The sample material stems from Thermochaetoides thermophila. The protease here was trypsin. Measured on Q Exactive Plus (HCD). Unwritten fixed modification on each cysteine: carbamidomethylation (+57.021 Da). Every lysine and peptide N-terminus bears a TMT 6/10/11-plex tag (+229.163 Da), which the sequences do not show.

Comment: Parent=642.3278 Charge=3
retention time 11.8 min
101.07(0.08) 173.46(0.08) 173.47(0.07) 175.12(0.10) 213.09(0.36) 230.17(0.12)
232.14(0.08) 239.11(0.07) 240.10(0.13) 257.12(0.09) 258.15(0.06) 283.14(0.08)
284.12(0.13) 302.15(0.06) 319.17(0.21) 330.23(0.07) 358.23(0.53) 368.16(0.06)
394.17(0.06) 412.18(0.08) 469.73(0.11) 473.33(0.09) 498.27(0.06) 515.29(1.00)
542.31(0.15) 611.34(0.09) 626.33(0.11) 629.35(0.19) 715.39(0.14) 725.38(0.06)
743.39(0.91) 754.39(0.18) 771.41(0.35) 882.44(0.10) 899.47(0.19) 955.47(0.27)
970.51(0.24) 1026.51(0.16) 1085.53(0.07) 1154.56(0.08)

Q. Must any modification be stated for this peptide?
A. No, nothing to report.

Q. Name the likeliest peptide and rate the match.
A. QPSSNPDAQQQPVSGR - 0.99

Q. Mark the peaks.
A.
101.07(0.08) [imm Q] 173.46(0.08) [?] 173.47(0.07) [?] 175.12(0.10) [y1] 213.09(0.36) [int(PD)] 230.17(0.12) [cleaved tag]
232.14(0.08) [y2] 239.11(0.07) [?] 240.10(0.13) [?] 257.12(0.09) [int(QQ)] 258.15(0.06) [y5++] 283.14(0.08) [?]
284.12(0.13) [int(PDA)] 302.15(0.06) [y3-NH3] 319.17(0.21) [y3] 330.23(0.07) [a1] 358.23(0.53) [b1] 368.16(0.06) [?]
394.17(0.06) [?] 412.18(0.08) [int(PDAQ)] 469.73(0.11) [?] 473.33(0.09) [?] 498.27(0.06) [y5-NH3] 515.29(1.00) [y5]
542.31(0.15) [b3] 611.34(0.09) [b4-H2O] 626.33(0.11) [y6-NH3] 629.35(0.19) [b4] 715.39(0.14) [a5] 725.38(0.06) [b5-H2O]
743.39(0.91) [b5] 754.39(0.18) [y7-NH3] 771.41(0.35) [y7] 882.44(0.10) [y8-NH3] 899.47(0.19) [y8] 955.47(0.27) [b7]
970.51(0.24) [y9] 1026.51(0.16) [b8] 1085.53(0.07) [y10] 1154.56(0.08) [b9]

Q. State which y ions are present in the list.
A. y1, y2, y3, y5, y7, y8, y9 and y10.

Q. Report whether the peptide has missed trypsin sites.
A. No.

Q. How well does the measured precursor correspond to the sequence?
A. The m/z calculates to 642.3273, so the error is +0.7 ppm.

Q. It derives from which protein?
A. Uncharacterized protein (CTHT_0065830, G0SGC5, Chaetomium thermophilum), residues 18 to 33.